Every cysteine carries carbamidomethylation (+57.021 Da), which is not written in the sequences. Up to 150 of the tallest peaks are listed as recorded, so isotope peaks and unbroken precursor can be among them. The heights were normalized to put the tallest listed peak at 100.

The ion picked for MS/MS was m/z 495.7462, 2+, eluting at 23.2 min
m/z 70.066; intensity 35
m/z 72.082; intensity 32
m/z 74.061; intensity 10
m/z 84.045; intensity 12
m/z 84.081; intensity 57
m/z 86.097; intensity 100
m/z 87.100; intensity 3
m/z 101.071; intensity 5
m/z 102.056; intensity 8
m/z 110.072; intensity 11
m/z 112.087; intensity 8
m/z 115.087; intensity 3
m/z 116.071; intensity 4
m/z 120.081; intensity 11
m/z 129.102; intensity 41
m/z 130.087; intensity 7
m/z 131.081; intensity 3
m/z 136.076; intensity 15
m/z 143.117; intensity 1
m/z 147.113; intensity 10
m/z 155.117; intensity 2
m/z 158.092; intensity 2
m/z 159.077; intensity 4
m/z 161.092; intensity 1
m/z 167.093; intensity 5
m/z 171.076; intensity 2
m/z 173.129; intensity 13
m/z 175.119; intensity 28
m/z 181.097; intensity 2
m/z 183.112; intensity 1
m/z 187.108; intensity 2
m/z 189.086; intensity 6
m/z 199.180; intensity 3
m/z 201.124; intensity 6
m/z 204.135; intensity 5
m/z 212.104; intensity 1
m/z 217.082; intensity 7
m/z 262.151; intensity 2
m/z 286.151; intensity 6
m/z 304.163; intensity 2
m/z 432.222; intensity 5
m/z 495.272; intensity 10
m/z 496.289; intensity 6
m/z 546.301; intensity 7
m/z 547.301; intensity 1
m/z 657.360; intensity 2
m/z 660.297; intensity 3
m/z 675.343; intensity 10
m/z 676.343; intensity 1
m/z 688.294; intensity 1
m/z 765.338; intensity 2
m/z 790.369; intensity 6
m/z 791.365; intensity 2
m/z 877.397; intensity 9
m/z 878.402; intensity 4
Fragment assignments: 84.05 -> imm E-18; 86.10 -> imm L/I; 87.10 -> imm L/I+i; 102.06 -> imm E; 112.09 -> imm R-17; 158.09 -> y(1)-17; 173.13 -> a(2); 175.12 -> y(1); 183.11 -> b(2)-18; 201.12 -> b(2); 262.15 -> y(2); 546.30 -> y(5); 547.30 -> y(5)+i; 675.34 -> y(6); 676.34 -> y(6)+i; 790.37 -> y(7); 877.40 -> y(8); 878.40 -> y(8)+i
Top candidate: LSDEGNISR
ID confidence: confident
Modified residues: none; Formula: C39H67N13O17; Calculated monoisotopic mass: 989.4778 Da; Backbone bonds with an ion: 6 of 8; Measured neutral mass: 989.478 Da; Residues whose order the peaks leave open: G5-I7

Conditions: Organism(s): Arabidopsis thaliana. The sample: strain: Col-0; material: roots; treatment: naphthyl acetic acid; dose: 5 µM; time: 3 days after treatment (17 days growth); medium: 0.3x Murashige and Skoog, 1% sucrose, liquid; extract: anti-GFP co-immunoprecipitation of crosslinked microsomes. Digested with trypsin. The spectra were recorded on Q Exactive.